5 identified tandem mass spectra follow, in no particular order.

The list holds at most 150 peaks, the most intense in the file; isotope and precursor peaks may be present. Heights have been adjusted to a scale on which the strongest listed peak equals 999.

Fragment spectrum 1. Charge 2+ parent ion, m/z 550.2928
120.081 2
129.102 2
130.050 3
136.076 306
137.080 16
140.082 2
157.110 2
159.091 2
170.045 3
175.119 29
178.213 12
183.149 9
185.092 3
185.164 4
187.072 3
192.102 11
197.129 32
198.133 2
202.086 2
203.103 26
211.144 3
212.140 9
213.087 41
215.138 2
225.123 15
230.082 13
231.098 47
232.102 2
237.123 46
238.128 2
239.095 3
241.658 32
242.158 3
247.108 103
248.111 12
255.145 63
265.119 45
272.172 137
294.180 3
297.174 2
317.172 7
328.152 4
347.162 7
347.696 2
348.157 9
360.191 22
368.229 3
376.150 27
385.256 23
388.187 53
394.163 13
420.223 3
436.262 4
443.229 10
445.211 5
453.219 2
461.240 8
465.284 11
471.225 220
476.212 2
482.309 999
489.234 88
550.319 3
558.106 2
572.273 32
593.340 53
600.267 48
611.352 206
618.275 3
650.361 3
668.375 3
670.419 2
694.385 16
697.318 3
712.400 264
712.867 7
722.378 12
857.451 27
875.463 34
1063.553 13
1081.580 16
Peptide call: [Gln->pyro-Glu]-QLYTEPLPR (0.99)
Molecular formula: C51H78N12O15 | Explained intensity: 93% | Order not shown by the fragments: Q1-L2
Matched peaks: 136.076 [imm Y]; 137.080 [imm Y 13C]; 157.110 [y(1)-H2O]; 175.119 [y(1)]; 183.149 [int. PL-CO]; 197.129 [a(2)]; 198.133 [a(2) 13C]; 203.103 [int. TE-CO]; 211.144 [int. PL]; 213.087 [int. TE-H2O]; 225.123 [b(2)]; 231.098 [int. TE]; 232.102 [int. TE 13C]; 237.123 [int. YT-CO]; 238.128 [int. YT-CO 13C]; 241.658 [y(4)++]; 242.158 [y(4)++ 13C]; 247.108 [int. YT-H2O]; 248.111 [int. YT-H2O 13C]; 255.145 [y(2)-NH3]; 265.119 [int. YT]; 272.172 [y(2)]; 297.174 [y(5)-H2O++]; 328.152 [int. TEP]; 347.696 [y(6)-H2O++]; 360.191 [a(3)]; 368.229 [y(3)-NH3]; 376.150 [int. YTE-H2O]; 385.256 [y(3)]; 388.187 [b(3)]; 394.163 [int. YTE]; 461.240 [a(4)]; 465.284 [y(4)-NH3]; 471.225 [b(4)-H2O]; 482.309 [y(4)]; 489.234 [b(4)]; 593.340 [y(5)-H2O]; 600.267 [b(5)-H2O]; 611.352 [y(5)]; 618.275 [b(5)]; 694.385 [y(6)-H2O]; 697.318 [b(6)-H2O]; 712.400 [y(6)]; 857.451 [y(7)-H2O]; 875.463 [y(7)]

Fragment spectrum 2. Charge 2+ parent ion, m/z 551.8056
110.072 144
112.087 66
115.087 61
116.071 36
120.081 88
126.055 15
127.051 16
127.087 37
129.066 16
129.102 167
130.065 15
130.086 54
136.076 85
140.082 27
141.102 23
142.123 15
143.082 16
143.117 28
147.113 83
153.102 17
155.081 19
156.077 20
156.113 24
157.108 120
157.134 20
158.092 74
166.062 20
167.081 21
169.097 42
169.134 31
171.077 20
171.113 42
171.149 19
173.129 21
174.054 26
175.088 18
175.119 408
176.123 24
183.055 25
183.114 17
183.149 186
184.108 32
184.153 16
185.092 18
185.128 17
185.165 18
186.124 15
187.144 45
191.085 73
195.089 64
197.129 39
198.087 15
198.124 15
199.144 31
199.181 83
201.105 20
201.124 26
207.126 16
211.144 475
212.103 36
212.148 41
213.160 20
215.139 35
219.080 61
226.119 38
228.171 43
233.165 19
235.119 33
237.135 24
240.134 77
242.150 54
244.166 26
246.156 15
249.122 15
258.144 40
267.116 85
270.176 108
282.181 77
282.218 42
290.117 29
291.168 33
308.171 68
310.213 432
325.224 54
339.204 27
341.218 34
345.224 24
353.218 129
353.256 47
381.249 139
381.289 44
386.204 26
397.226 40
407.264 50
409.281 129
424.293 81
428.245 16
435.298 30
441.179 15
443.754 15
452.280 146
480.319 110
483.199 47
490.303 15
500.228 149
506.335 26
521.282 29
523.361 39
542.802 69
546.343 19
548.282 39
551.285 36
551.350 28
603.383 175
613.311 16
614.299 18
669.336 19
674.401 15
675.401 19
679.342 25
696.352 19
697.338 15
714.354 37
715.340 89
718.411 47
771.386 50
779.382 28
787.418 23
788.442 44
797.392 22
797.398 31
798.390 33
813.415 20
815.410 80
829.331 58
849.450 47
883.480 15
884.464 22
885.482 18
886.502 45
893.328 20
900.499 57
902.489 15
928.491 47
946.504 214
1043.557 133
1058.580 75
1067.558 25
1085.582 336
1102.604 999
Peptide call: RPMDLTTIR (0.99)
Molecular formula: C46H83N15O14S | Explained intensity: 31% | Order not shown by the fragments: none
Matched peaks: 112.087 [imm R-NH3]; 157.108 [y(1)-H2O]; 158.092 [y(1)-NH3]; 175.119 [y(1)]; 176.123 [y(1) 13C]; 237.135 [b(2)-NH3]; 483.199 [b(4)-NH3]; 490.303 [y(4)]; 500.228 [b(4)]; 542.802 [prec-H2O++]; 603.383 [y(5)]; 613.311 [b(5)]; 696.352 [b(6)-H2O]; 697.338 [b(6)-NH3]; 714.354 [b(6)]; 718.411 [y(6)]; 787.418 [a(7)]; 797.398 [b(7)-H2O]; 798.390 [b(7)-NH3]; 815.410 [b(7)]; 849.450 [y(7)]; 900.499 [a(8)]; 928.491 [b(8)]; 946.504 [y(8)]; 1102.604 [prec]

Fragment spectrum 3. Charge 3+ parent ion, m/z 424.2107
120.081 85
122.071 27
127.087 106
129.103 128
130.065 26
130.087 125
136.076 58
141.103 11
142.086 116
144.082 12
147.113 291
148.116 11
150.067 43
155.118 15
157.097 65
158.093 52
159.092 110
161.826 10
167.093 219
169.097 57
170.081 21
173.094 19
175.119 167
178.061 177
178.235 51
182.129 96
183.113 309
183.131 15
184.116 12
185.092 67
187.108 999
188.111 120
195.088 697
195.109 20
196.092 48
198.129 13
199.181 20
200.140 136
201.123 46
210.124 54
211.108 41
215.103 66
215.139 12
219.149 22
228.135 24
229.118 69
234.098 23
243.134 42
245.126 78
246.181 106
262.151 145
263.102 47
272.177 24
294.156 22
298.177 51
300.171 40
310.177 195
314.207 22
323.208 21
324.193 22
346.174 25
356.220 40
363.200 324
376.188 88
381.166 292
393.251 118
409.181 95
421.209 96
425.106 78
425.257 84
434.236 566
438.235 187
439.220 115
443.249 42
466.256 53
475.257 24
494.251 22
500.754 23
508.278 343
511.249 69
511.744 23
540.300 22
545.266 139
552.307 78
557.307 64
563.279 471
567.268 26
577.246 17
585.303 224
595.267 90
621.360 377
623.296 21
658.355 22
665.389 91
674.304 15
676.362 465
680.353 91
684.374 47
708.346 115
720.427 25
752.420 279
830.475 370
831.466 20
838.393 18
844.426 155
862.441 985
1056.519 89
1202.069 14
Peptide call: DVGHWLEATSR (0.99)
Molecular formula: C55H83N17O18 | Explained intensity: 55% | Order not shown by the fragments: D1-V2, G3-H4
Matched peaks: 129.103 [int. VG-CO]; 157.097 [int. VG]; 158.093 [y(1)-NH3]; 159.092 [imm W]; 167.093 [int. GH-CO]; 175.119 [y(1)]; 187.108 [a(2)]; 188.111 [a(2) 13C]; 195.088 [int. GH]; 196.092 [int. GH 13C]; 215.103 [b(2)]; 215.139 [int. LE-CO]; 243.134 [int. LE]; 245.126 [y(2)-NH3]; 262.151 [y(2)]; 272.177 [int. WL-CO]; 294.156 [int. VGH]; 300.171 [int. WL]; 346.174 [y(3)-NH3]; 363.200 [y(3)]; 381.166 [int. GHW]; 409.181 [b(4)]; 434.236 [y(4)]; 494.251 [int. GHWL]; 545.266 [y(5)-H2O]; 563.279 [y(5)]; 567.268 [a(5)]; 577.246 [b(5)-H2O]; 595.267 [b(5)]; 658.355 [y(6)-H2O]; 676.362 [y(6)]; 680.353 [a(6)]; 708.346 [b(6)]; 844.426 [y(7)-H2O]; 862.441 [y(7)]; 1056.519 [y(9)]

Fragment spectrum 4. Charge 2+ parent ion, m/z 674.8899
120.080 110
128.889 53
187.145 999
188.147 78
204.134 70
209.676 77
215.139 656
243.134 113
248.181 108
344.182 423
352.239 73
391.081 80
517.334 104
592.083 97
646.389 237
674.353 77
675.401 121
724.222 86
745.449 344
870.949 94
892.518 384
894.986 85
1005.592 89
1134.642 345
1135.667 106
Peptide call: TLELFVESLLGK (0.99)
Molecular formula: C63H105N13O19 | Explained intensity: 79% | Order not shown by the fragments: T1-L2, S8-L10, G11-K12
Matched peaks: 120.080 [imm F]; 187.145 [a(2)]; 188.147 [a(2) 13C]; 204.134 [y(2)]; 215.139 [b(2)]; 243.134 [int. LE]; 344.182 [b(3)]; 517.334 [y(5)]; 646.389 [y(6)]; 745.449 [y(7)]; 892.518 [y(8)]; 1005.592 [y(9)]; 1134.642 [y(10)]

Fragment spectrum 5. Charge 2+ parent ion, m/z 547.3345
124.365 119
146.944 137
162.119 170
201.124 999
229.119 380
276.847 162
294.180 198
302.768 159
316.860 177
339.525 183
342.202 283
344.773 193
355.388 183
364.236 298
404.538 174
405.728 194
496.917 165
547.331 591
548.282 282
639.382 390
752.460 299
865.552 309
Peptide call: DLLLHLLEK (0.90)
Molecular formula: C51H88N12O14 | Explained intensity: 59% | Order not shown by the fragments: D1-L2, H5-K9
Matched peaks: 201.124 [a(2)]; 229.119 [b(2)]; 342.202 [b(3)]; 364.236 [int. LLH]; 547.331 [prec++]; 639.382 [y(5)]; 752.460 [y(6)]; 865.552 [y(7)]

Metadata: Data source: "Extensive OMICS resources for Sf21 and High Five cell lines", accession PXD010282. The study's record names Spodoptera frugiperda and Trichoplusia ni. Digestion protease: trypsin. Note that fragments of known charge are reported as if singly charged.